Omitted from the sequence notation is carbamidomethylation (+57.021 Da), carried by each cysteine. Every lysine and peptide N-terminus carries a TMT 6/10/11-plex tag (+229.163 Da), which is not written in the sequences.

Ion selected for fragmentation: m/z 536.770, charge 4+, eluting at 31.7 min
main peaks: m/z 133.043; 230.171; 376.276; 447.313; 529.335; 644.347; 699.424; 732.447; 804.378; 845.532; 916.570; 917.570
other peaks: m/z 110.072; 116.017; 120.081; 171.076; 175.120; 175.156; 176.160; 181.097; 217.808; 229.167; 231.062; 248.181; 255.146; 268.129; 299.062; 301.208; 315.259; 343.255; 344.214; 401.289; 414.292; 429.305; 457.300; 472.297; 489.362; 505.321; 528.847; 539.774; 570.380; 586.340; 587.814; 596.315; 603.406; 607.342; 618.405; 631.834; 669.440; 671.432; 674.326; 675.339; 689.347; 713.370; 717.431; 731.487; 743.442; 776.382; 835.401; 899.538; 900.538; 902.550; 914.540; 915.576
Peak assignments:
376.276  y1
447.313  y2
607.342  y3
343.255  b1
539.774  b7++
596.315  b8++
631.834  b9++
689.347  b10++
429.305  y2-H2O
315.259  a1
133.043  imm. C(cam)
230.171  whole tag
Best match: LRDN[Deamidated]YGELADCCAK (0.95)
Chemical formula: C84[13C]8H148N22[15N]2O30S2
Matched intensity: 25%
Bonds covered: 8 of 13
Source protein: Albumin (Alb, P02770)
Protein positions: 104-117
Organism: Rattus norvegicus
Neutral mass: 2143.051 Da
Order not shown by the fragments: R2-E7

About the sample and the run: Source organism: Rattus norvegicus. Digestion enzyme: trypsin. Mass spectrometer: Q Exactive HF. Fragmentation method: HCD.